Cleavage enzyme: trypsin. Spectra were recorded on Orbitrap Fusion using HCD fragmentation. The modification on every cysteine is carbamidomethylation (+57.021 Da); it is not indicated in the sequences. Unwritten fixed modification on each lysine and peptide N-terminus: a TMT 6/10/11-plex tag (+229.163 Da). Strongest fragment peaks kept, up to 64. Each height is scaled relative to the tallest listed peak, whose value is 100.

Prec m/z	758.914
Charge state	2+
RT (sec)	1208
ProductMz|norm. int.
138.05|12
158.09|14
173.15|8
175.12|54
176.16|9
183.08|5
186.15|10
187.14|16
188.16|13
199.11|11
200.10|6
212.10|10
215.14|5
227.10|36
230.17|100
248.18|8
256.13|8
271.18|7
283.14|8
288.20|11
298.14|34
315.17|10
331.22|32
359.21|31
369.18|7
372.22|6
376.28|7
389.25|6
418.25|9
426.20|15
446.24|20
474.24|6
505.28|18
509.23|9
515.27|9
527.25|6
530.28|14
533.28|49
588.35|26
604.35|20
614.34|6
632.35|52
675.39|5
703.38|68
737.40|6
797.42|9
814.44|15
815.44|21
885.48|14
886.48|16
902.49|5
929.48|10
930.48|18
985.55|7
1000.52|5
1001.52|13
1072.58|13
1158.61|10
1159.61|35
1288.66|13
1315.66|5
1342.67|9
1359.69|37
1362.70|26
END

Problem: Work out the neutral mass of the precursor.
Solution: In daltons, 1515.813, from (m/z − 1.00728) × 2.

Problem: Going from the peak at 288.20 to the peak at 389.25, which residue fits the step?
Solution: The residue matching the gap of 101.05 is threonine (T), residue mass 101.05.

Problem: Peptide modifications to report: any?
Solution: No, nothing to report.

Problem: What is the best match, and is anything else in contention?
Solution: ESSVAPEAQTIR, 99%

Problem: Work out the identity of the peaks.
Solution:
175.12	y1
288.20	y2
389.25	y3
588.35	y5
814.44	y7
885.48	y8
1158.61	y11
359.21	b1
446.24	b2
533.28	b3
632.35	b4
703.38	b5
929.48	b7
1000.52	b8
158.09	y1-NH3
271.18	y2-NH3
372.22	y3-NH3
797.42	y7-NH3
515.27	b3-H2O
614.34	b4-H2O
331.22	a1
418.25	a2
505.28	a3
604.35	a4
675.39	a5
187.14	internal TI-CO
199.11	internal PE-CO
200.10	internal AQ
215.14	internal TI
227.10	internal PE
298.14	internal APE
369.18	internal APEA
426.20	internal PEAQ
527.25	internal PEAQT
230.17	intact tag

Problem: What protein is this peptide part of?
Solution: Suppressor of IKBKE 1 (Sike1, Q5FWT9), residues 196 to 207.

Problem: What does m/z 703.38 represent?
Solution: The signal at m/z 703.38 corresponds to b5, namely the first 5 residues (ESSVA), charge 1+.

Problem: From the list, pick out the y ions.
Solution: y1, y2, y3, y5, y7, y8 and y11.

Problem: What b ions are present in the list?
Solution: b1, b2, b3, b4, b5, b7 and b8.